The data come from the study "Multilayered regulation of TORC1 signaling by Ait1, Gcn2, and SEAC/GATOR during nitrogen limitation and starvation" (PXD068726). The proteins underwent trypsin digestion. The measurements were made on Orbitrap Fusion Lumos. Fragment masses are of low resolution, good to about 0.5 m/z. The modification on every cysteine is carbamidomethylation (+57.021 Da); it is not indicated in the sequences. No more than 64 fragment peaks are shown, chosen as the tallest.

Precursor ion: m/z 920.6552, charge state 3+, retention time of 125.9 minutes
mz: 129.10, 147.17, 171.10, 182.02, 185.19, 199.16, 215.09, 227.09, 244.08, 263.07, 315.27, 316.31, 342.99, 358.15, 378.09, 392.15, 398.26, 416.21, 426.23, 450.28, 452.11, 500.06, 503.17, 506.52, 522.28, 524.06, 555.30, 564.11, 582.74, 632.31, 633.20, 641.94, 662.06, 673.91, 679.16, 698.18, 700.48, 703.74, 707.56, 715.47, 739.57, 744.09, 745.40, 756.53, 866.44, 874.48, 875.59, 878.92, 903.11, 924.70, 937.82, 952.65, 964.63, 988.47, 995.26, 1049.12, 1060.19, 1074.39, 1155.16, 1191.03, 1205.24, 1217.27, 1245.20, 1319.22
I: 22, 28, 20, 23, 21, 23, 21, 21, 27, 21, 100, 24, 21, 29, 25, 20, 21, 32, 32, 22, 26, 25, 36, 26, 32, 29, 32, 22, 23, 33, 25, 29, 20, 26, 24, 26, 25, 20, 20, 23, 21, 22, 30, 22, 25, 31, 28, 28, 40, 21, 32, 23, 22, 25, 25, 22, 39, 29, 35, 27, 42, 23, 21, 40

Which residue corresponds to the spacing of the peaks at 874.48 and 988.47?
gap=113.99; residue=asparagine (N); residue mass=114.04

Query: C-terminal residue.
That is lysine (K).

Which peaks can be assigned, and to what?
y1 = 147.17; y3 = 315.27; y4 = 416.21; y5 = 503.17; y6 = 632.31; y7 = 745.40; y8 = 874.48; y9 = 988.47; b2 = 263.07; b3 = 378.09; b5 = 564.11; b6 = 679.16; b12++ = 744.09; y1-H2O = 129.10; y4-H2O = 398.26; b8-H2O = 995.26

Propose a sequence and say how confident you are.
#1 DM[Oxidation]DADDS[Phospho]S[Phospho]DDEDGDLNELESTPAK	99%

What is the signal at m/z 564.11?
m/z 564.11 corresponds to b5, i.e. the first 5 residues (DMDAD), charge 1+.

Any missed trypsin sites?
Zero.

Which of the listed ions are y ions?
y1, y3, y4, y5, y6, y7, y8 and y9.